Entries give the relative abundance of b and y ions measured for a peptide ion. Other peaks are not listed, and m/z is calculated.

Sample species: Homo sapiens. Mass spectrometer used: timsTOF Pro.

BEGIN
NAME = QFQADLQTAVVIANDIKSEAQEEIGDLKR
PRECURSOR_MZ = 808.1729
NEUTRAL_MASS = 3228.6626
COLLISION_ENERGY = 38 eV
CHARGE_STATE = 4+
276.134 : 0.495 <b2>
404.193 : 0.385 <b3>
416.298 : 0.365 <y3>
475.230 : 0.323 <b4>
544.291 : 0.484 <y9²⁺>
588.346 : 0.401 <y5>
590.257 : 0.255 <b5>
701.430 : 0.255 <y6>
751.894 : 0.333 <y13²⁺>
808.436 : 0.469 <y14²⁺>
830.473 : 0.276 <y7>
831.400 : 0.375 <b7>
922.971 : 0.328 <y16²⁺>
932.447 : 0.484 <b8>
958.490 : 1.000 <y17²⁺>
959.516 : 0.344 <y8>
1003.484 : 0.271 <b9>
1015.032 : 0.474 <y18²⁺>
1064.566 : 0.255 <y19²⁺>
1102.553 : 0.266 <b10>
1114.100 : 0.682 <y20²⁺>
1158.611 : 0.365 <y10>
1200.606 : 0.396 <b22²⁺>
1201.621 : 0.047 <b11>
1287.654 : 0.047 <y11>
1374.686 : 0.130 <y12>
END

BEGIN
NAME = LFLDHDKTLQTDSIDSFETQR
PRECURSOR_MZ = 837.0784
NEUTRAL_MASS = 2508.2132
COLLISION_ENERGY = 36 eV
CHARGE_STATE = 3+
261.160 : 0.726 <b2>
303.178 : 0.411 <y2>
404.225 : 0.452 <y3>
533.268 : 0.440 <y4>
606.325 : 0.738 <b10²⁺>
656.848 : 0.768 <b11²⁺>
680.336 : 0.506 <y5>
713.826 : 0.488 <y12²⁺>
714.362 : 0.726 <b12²⁺>
757.878 : 0.464 <b13²⁺>
767.368 : 0.322 <y6>
814.420 : 0.387 <b14²⁺>
871.933 : 0.714 <b15²⁺>
882.395 : 1.000 <y7>
942.453 : 0.488 <y16²⁺>
970.499 : 0.262 <b8>
988.984 : 0.565 <b17²⁺>
995.479 : 0.607 <y8>
1010.982 : 0.560 <y17²⁺>
1082.511 : 0.470 <y9>
1083.583 : 0.262 <b9>
1104.029 : 0.262 <b19²⁺>
1125.038 : 0.554 <y19²⁺>
1197.538 : 0.488 <y10>
1211.642 : 0.315 <b10>
1298.586 : 0.303 <y11>
END

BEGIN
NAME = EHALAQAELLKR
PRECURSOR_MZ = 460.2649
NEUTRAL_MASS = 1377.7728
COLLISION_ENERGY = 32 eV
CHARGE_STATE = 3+
267.109 : 1.000 <b2>
303.214 : 0.948 <y2>
338.146 : 0.237 <b3>
416.298 : 0.567 <y3>
522.267 : 0.814 <b5>
529.382 : 0.361 <y4>
650.326 : 0.680 <b6>
658.425 : 0.732 <y5>
721.363 : 0.587 <b7>
729.462 : 0.938 <y6>
857.520 : 0.505 <y7>
928.557 : 0.103 <y8>
1041.641 : 0.454 <y9>
END